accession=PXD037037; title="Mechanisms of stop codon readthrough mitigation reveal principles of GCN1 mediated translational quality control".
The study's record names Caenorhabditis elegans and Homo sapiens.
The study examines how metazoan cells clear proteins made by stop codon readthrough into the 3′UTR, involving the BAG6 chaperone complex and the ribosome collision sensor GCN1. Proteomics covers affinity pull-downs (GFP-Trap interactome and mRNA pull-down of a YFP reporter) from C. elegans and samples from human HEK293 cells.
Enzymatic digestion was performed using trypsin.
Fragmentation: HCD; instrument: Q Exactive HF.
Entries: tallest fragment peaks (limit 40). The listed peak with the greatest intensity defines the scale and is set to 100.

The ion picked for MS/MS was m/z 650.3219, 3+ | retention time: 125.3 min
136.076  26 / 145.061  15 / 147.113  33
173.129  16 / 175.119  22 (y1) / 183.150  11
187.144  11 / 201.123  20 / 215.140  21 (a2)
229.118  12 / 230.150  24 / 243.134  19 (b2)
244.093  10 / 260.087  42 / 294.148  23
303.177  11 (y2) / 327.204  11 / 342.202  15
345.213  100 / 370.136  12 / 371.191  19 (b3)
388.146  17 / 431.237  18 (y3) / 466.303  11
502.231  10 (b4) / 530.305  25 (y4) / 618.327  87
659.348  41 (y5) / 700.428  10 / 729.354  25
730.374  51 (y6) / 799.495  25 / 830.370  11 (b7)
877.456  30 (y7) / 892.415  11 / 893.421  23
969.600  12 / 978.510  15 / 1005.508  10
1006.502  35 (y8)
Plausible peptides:
#1 IEQMVNDLEFAEVQQR 0.99
Formula: C83H133N23O29S
Monoisotopic mass: 1947.9360 Da
Precursor mass error: +4.0 ppm
Matched intensity: 33%
Bonds covered: 12 of 15
From protein: Charged multivesicular body protein 6 (vps-20, Q9BL60)
Protein positions: 88-103
Measured neutral mass: 1947.944 Da
Order not fixed by the main ion series: I1-E2, V5-D7